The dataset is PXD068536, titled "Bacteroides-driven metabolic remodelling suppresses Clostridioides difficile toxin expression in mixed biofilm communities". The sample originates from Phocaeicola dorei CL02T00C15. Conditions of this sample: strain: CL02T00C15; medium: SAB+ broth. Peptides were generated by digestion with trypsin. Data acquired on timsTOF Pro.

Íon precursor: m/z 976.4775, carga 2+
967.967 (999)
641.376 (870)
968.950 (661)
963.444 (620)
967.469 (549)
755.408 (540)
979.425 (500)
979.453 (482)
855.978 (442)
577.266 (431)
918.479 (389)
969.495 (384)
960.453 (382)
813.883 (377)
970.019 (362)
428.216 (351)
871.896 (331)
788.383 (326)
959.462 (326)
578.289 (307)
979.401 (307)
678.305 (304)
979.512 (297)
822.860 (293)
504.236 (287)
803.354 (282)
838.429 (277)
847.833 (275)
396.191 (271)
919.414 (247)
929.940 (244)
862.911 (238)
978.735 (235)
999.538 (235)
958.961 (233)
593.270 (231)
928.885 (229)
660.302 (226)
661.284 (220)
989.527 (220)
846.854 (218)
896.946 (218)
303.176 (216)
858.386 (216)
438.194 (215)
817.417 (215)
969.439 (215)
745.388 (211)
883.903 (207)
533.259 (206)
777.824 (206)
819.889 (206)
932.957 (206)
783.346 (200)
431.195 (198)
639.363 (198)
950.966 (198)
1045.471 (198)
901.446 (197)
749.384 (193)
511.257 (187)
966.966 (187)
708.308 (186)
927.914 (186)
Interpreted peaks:
303.176 y2
641.376 y5
755.408 y6
918.479 y7
989.527 y8
577.266 b5
678.305 b6
963.444 b9
901.446 y7-NH3
660.302 b6-H2O
661.284 b6-NH3
967.469 p-H2O++
967.967 p-NH3++
Leading candidate: NYEGLTGDIAYNPQLQR
Conf.: 0.90
Competing matches: none
Molecular formula: C85H130N24O29
Monoisotopic mass: 1950.9436 Da
Error: -1.6 ppm
Bond coverage: 7 of 16
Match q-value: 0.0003
Stretches of unproven order: N1-L5, G7-I9, P13-L15, Q16-R17